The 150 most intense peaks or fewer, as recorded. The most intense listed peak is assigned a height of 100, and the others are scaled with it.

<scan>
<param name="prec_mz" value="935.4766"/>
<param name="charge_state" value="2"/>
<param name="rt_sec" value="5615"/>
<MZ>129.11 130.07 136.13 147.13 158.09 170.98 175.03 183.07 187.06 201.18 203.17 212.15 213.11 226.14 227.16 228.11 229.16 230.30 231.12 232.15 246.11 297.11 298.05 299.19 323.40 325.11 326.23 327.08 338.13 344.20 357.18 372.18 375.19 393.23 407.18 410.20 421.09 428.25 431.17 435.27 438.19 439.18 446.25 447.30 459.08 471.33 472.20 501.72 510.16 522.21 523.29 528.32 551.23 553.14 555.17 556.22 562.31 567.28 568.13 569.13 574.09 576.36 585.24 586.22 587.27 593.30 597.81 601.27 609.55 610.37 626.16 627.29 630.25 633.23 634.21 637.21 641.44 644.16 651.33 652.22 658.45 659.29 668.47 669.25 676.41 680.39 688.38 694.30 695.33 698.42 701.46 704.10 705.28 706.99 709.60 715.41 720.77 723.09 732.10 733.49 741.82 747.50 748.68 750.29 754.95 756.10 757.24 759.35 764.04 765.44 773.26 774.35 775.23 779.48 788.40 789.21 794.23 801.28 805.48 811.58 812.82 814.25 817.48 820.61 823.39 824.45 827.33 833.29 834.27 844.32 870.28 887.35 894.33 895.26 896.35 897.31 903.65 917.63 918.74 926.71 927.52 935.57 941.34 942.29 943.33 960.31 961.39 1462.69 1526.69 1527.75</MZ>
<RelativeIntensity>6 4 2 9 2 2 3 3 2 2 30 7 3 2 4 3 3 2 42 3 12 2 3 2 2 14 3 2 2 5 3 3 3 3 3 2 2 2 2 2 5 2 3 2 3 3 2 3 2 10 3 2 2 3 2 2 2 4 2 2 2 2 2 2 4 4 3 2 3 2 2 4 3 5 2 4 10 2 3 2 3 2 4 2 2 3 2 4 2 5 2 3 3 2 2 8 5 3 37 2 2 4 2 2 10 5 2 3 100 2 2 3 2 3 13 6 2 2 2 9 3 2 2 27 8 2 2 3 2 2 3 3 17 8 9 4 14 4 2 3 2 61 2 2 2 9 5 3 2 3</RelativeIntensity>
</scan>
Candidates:
* MVLPNLLEHETM[+15.9949]AEVK - 99%
Molecular formula: C81H136N20O26S2; Explained intensity: 38%; Backbone bonds with an ion: 12 of 15; Source protein: Secreted frizzled-related protein 1 (Sfrp1, Q8C4U3); Residues: 76-91; Precursor neutral mass: 1868.939 Da
Ions assigned:
  764.04 y13++
  231.12 b2
  203.17 a2
  820.61 y14++
  246.11 y2
  754.95 y13-H2O++
  811.58 y14-H2O++
  147.13 y1
  960.31 y8
  715.41 y12++
  823.39 y7
  129.11 y1-H2O
  344.20 b3
  961.39 y8 iso1
  694.30 y6
  668.47 b6
  593.30 y5
  651.33 b6-NH3
  357.18 y3-H2O
  375.19 y3
  446.25 y4
  1526.69 y13
  676.41 y6-H2O
  805.48 y7-H2O
  824.45 y7 iso1

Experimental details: The sample was sourced from Mus musculus. The sample: material: foetal testis; time: embryonic day 16.5; genotype: Spocd1 HA-tagged (Spocd1HA/+); treatment: benzonase; extract: anti-HA immunoprecipitation. Proteins were digested with trypsin. Precursors were fragmented using HCD; instrument: Orbitrap Fusion Lumos. Expect fragment mass errors of up to 0.5 m/z.